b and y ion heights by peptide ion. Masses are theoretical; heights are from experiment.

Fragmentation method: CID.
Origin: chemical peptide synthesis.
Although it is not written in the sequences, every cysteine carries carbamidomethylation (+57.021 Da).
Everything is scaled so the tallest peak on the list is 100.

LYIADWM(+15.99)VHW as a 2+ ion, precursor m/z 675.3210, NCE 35
205.097; 12 <y1>
277.155; 73 <b2>
342.156; 18 <y2>
390.239; 23 <b3>
441.224; 9 <y3>
445.187; 2 <y6^2+>
461.276; 18 <b4>
537.247; 65 <y8^2+>
573.276; 35 <b9^2+>
576.303; 25 <b5>
588.260; 19 <y4>
618.779; 10 <y9^2+>
762.382; 6 <b6>
774.339; 41 <y5>
889.366; 61 <y6>
909.417; 11 <b7>
960.403; 88 <y7>
1008.486; 19 <b8>
1073.487; 100 <y8>
1145.545; 25 <b9>
1236.551; 1 <y9>

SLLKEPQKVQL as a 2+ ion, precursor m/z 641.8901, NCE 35
201.123; 13 <b2>
260.160; 14 <y2>
286.176; 1 <b5^2+>
308.195; 1 <y5^2+>
314.207; 16 <b3>
334.703; 1 <b6^2+>
359.229; 5 <y3>
421.243; 1 <y7^2+>
442.302; 14 <b4>
462.779; 3 <b8^2+>
485.290; 26 <y8^2+>
487.324; 12 <y4>
512.313; 16 <b9^2+>
541.832; 40 <y9^2+>
571.345; 68 <b5>
576.343; 84 <b10^2+>
598.374; 4 <y10^2+>
615.382; 8 <y5>
668.398; 2 <b6>
712.435; 100 <y6>
796.456; 14 <b7>
841.478; 35 <y7>
924.551; 23 <b8>
969.573; 20 <y8>
1023.620; 55 <b9>
1082.657; 6 <y9>
1151.678; 1 <b10>

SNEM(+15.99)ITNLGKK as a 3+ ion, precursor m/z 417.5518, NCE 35
147.113; 4 <y1>
202.082; 21 <b2>
223.160; 2 <y4^2+>
275.208; 1 <y2>
280.182; 6 <y5^2+>
330.706; 29 <y6^2+>
331.125; 29 <b3>
332.229; 13 <y3>
387.248; 21 <y7^2+>
445.313; 6 <y4>
460.765; 48 <y8^2+>
478.160; 4 <b4>
525.287; 100 <y9^2+>
552.771; 2 <b10^2+>
559.356; 7 <y5>
582.308; 41 <y10^2+>
591.244; 6 <b5>
660.404; 3 <y6>
692.292; 1 <b6>
773.488; 1 <y7>
806.335; 2 <b7>
919.419; 1 <b8>
976.440; 1 <b9>

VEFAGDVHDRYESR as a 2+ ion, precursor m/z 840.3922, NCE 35
262.151; 25 <y2>
376.187; 3 <b3>
391.194; 5 <y3>
428.203; 1 <b8^2+>
447.224; 1 <b4>
481.726; 2 <y7^2+>
485.717; 1 <b9^2+>
504.245; 1 <b5>
531.260; 100 <y8^2+>
554.257; 25 <y4>
588.773; 6 <y9^2+>
617.284; 3 <y10^2+>
619.272; 7 <b6>
645.299; 1 <b11^2+>
652.803; 5 <y11^2+>
709.820; 9 <b12^2+>
710.358; 67 <y5>
718.341; 7 <b7>
726.337; 90 <y12^2+>
753.336; 3 <b13^2+>
790.858; 4 <y13^2+>
825.385; 6 <y6>
855.400; 5 <b8>
962.444; 2 <y7>
970.427; 64 <b9>
1061.512; 7 <y8>
1126.528; 6 <b10>
1176.539; 1 <y9>
1233.561; 1 <y10>
1289.591; 3 <b11>
1304.598; 1 <y11>
1418.634; 49 <b12>
1451.666; 1 <y12>
1505.666; 4 <b13>

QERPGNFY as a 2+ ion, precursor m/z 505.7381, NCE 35
182.081; 52 <y1>
256.135; 1 <b4^2+>
258.108; 6 <b2>
329.150; 55 <y2>
377.188; 2 <y6^2+>
414.210; 44 <b3>
415.201; 100 <b7^2+>
441.709; 1 <y7^2+>
443.193; 2 <y3>
500.214; 1 <y4>
511.262; 1 <b4>
568.284; 3 <b5>
597.267; 46 <y5>
682.327; 28 <b6>
753.368; 20 <y6>
829.395; 30 <b7>
882.410; 1 <y7>

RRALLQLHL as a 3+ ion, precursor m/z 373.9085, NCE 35
132.102; 4 <y1>
135.084; 1 <y2^2+>
157.108; 1 <b2^2+>
191.626; 1 <y3^2+>
192.627; 1 <b3^2+>
249.169; 1 <b4^2+>
255.655; 1 <y4^2+>
269.161; 6 <y2>
313.210; 1 <b2>
368.739; 1 <y6^2+>
369.740; 1 <b6^2+>
382.245; 1 <y3>
384.247; 1 <b3>
404.258; 1 <y7^2+>
426.282; 94 <b7^2+>
494.812; 100 <b8^2+>
497.331; 1 <b4>
510.303; 1 <y4>
610.415; 1 <b5>
623.388; 1 <y5>
736.472; 1 <y6>
738.473; 2 <b6>
807.509; 1 <y7>
851.557; 1 <b7>

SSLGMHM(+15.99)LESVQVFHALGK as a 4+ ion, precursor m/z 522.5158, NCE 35
147.113; 1 <y1>
159.113; 1 <y3^2+>
175.071; 5 <b2>
204.134; 1 <y2>
263.161; 1 <y5^2+>
288.155; 1 <b3>
300.508; 1 <y8^3+>
307.142; 1 <b6^2+>
317.218; 1 <y3>
333.531; 1 <y9^3+>
336.695; 1 <y6^2+>
345.177; 1 <b4>
362.542; 1 <y10^3+>
380.659; 2 <b7^2+>
386.229; 1 <y7^2+>
388.255; 3 <y4>
405.556; 1 <y11^3+>
437.202; 3 <b8^2+>
443.250; 1 <y12^3+>
450.259; 3 <y8^2+>
476.217; 1 <b5>
492.262; 3 <y13^3+>
499.793; 4 <y9^2+>
501.723; 6 <b9^2+>
525.314; 1 <y5>
537.949; 10 <y14^3+>
543.309; 13 <y10^2+>
545.239; 1 <b10^2+>
567.269; 3 <b15^3+>
590.948; 1 <b16^3+>
594.773; 2 <b11^2+>
600.636; 100 <y16^3+>
607.830; 8 <y11^2+>
613.276; 2 <b6>
628.643; 1 <b17^3+>
647.650; 1 <b18^3+>
658.802; 3 <b12^2+>
664.372; 7 <y12^2+>
672.383; 4 <y6>
737.890; 2 <y13^2+>
760.312; 1 <b7>
771.451; 2 <y7>
781.871; 1 <b14^2+>
873.396; 1 <b8>
885.919; 1 <b16^2+>
899.510; 1 <y8>
900.450; 1 <y16^2+>
1002.438; 1 <b9>
1089.470; 1 <b10>
1188.539; 1 <b11>